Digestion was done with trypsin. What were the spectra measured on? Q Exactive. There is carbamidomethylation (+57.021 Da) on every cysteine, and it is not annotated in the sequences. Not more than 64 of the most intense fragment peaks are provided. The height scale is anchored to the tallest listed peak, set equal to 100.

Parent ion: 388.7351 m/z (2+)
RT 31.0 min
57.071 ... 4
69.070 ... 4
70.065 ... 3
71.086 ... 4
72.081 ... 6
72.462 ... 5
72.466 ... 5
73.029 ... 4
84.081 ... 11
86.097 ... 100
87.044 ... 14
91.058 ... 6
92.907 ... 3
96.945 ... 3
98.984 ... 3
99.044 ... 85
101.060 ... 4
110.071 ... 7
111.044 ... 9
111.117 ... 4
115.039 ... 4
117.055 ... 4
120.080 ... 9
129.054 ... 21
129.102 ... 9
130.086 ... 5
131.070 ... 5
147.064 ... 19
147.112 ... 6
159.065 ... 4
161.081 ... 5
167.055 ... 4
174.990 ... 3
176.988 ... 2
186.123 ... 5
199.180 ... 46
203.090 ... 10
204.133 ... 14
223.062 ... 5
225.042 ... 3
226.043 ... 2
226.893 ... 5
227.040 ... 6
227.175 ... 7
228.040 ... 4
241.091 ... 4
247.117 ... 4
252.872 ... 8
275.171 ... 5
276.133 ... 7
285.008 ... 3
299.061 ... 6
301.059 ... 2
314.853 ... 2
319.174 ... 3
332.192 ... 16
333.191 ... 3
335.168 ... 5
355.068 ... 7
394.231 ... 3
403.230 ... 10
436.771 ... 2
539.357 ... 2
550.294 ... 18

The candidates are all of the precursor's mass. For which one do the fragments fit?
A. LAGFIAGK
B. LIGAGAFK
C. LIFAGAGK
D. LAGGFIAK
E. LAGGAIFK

C, which is LIFAGAGK. Count of matched b and y ions: 4 for A, 4 for B, 7 for C, 2 for D and 2 for E.

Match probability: 98%
Peak labels:
- imm L/I, 86.097
- a(2), 199.180
- y(6), 550.294
- y(4), 332.192
- y(2), 204.133
- imm K-NH3, 84.081
- y(5), 403.230
- y(1)-H2O, 129.102
- imm F, 120.080
- int FAG, 276.133
- b(2), 227.175
- y(1), 147.112
- y(3), 275.171
- y(2)-H2O, 186.123
- y(1)-NH3, 130.086